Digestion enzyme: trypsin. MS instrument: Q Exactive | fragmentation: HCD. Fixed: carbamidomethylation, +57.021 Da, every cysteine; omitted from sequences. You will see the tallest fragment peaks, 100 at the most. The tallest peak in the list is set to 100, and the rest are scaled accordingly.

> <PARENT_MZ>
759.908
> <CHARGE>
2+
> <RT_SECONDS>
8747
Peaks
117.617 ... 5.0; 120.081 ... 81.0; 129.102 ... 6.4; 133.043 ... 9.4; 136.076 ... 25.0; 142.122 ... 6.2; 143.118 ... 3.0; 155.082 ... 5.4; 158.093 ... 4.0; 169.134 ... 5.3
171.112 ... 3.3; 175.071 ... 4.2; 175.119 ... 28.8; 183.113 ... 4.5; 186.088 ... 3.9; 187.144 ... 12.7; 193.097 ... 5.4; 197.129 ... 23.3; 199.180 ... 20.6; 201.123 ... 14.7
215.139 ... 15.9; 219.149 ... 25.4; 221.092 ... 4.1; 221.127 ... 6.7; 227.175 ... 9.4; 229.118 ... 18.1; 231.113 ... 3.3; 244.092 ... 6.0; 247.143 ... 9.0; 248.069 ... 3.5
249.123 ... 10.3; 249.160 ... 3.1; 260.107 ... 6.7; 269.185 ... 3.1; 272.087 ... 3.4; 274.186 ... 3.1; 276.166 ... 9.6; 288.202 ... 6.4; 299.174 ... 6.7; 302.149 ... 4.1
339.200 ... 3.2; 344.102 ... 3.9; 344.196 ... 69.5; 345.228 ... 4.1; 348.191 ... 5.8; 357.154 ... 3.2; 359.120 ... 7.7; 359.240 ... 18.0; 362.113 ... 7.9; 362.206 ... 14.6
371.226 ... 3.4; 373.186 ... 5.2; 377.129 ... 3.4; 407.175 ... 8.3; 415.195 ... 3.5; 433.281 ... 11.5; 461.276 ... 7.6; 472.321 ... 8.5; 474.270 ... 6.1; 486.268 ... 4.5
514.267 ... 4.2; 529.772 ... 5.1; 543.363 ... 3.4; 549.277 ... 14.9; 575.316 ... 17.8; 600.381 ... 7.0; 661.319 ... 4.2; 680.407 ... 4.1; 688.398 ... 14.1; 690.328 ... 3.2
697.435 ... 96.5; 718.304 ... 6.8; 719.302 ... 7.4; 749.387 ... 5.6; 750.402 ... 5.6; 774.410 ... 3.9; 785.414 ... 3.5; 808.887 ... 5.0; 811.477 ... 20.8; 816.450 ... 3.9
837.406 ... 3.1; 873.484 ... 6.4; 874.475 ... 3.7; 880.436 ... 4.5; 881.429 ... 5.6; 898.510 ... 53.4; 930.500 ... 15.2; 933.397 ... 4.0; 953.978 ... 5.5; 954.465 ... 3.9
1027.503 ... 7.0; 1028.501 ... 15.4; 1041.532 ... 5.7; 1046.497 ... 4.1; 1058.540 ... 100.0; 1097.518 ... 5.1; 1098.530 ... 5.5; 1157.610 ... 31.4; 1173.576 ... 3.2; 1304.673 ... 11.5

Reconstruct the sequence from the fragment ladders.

The 2+ precursor at m/z 759.908 corresponds to a neutral mass of 1517.801 Da.

y ladder, read from the C-terminal end, beginning with water plus a proton (19.018):
y1 175.119: +156.101 = R
y2 288.202: +113.083 = L/I
y3 359.240: +71.038 = A
y4 472.321: +113.081 = L/I
y5 543.363: +71.042 = A
y6 600.381: +57.018 = G
y7 697.435: +97.054 = P
y8 811.477: +114.042 = N
y9 898.510: +87.033 = S
y10 1058.540: +160.030 = C(+57.02)
y11 1157.610: +99.070 = V
y12 1304.673: +147.063 = F
Beyond the last y ion, up to the whole peptide (MH+): 214.14 = a gap (could be L/I + T, in either order)

For the b series, read from the N-terminus and start from a proton (1.007):
b2 215.139: +214.132 = a gap (could be L/I + T, in either order)
b3 362.206: +147.067 = F
b4 461.276: +99.070 = V

From these steps alone: {214.132}FVCSNPGALALR. Any L could be I.

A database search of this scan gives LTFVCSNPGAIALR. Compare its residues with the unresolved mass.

Gap 214.132 -> LT (214.132)
Whole peptide: calculated 1517.802 Da, measured 1517.801.

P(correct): 0.99
Labelled peaks: immonium F at 120.081 | immonium C(cam) at 133.043 | internal PG at 155.082 | y1-NH3 at 158.093 | y1 at 175.119 | a2 at 187.144 | b2-H2O at 197.129 | b2 at 215.139 | internal FV-CO at 219.149 | internal TF-CO at 221.127 | internal TF-H2O at 231.113 | internal FV at 247.143 | internal CS at 248.069 | internal TF at 249.123 | internal VC at 260.107 | y2 at 288.202 | internal PGAI at 339.200 | internal CSN-H2O at 344.102 | b3-H2O at 344.196 | internal TFV at 348.191 | y3 at 359.240 | internal CSN at 362.113 | b3 at 362.206 | internal FVC at 407.175 | a4 at 433.281 | b4 at 461.276 | y4 at 472.321 | y10++ at 529.772 | y5 at 543.363 | y6 at 600.381 | y7-NH3 at 680.407 | b6-H2O at 690.328 | y7 at 697.435 | y8 at 811.477 | y9 at 898.510 | y10 at 1058.540 | y11 at 1157.610 | y12 at 1304.673
Apparently also in the isolation window: SSDSIFMTVPYNR (2+, m/z 758.86): b2 at 175.071 | b4 at 377.129 | y4 at 549.277 | y7 at 880.436 | y8 at 1027.503